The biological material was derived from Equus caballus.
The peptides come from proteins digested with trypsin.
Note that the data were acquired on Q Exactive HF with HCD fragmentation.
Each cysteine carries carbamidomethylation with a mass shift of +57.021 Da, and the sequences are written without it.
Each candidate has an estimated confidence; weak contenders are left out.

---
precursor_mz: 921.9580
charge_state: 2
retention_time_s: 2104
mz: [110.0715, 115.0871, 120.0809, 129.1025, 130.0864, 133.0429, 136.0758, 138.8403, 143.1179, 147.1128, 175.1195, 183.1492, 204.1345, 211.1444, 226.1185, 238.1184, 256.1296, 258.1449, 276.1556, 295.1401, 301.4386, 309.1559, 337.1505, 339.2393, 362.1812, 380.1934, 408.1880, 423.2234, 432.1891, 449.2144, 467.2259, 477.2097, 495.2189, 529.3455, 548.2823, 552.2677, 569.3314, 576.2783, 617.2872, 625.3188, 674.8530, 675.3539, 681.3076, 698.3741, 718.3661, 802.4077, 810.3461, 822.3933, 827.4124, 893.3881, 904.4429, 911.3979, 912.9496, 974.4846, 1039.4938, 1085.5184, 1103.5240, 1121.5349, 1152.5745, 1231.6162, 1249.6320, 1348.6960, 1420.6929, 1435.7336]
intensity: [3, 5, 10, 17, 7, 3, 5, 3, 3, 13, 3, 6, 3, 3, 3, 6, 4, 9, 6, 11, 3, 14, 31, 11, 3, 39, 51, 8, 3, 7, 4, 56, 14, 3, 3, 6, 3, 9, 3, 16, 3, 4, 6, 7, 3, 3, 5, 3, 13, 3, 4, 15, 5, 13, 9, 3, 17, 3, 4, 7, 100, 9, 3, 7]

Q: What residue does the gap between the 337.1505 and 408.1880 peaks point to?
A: Observed difference: 71.0375. Matching residue: alanine (A). Residue mass: 71.0371.

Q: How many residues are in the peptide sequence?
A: Number of residues: 17.

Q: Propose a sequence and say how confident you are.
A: [Gln->pyro-Glu]-QAGPASVPLKTEEEFEK, probability 0.99

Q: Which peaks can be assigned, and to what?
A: 1249.6320 (y10) | 477.2097 (b6-H2O) | 408.1880 (b5) | 380.1934 (a5) | 337.1505 (b4) | 129.1025 (y1-H2O) | 625.3188 (y10^2) | 911.3979 (y7) | 495.2189 (b6) | 309.1559 (a4) | 147.1128 (y1) | 339.2393 (int(PLK)) | 120.0809 (F immonium) | 1348.6960 (y11) | 1039.4938 (y8) | 576.2783 (b7-H2O) | 258.1449 (y2-H2O) | 423.2234 (y3) | 1231.6162 (y10-H2O) | 1435.7336 (y12) | 698.3741 (int(PLKTEE)) | 130.0864 (y1-NH3) | 681.3076 (y5) | 552.2677 (y4) | 238.1184 (int(PAS-H2O)) | 276.1556 (y2) | 183.1492 (int(PL-CO)) | 912.9496 (prec-H2O^2) | 810.3461 (y6) | 467.2259 (a6) | 1152.5745 (y9) | 675.3539 (y11^2 13C) | 256.1296 (int(PAS)) | 211.1444 (int(PL)) | 893.3881 (y7-H2O) | 802.4077 (y14^2) | 674.8530 (y11^2) | 226.1185 (int(AGP)) | 569.3314 (int(PLKTE)) | 718.3661 (y12^2) | 1420.6929 (b14)

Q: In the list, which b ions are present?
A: b4, b5, b6 and b14.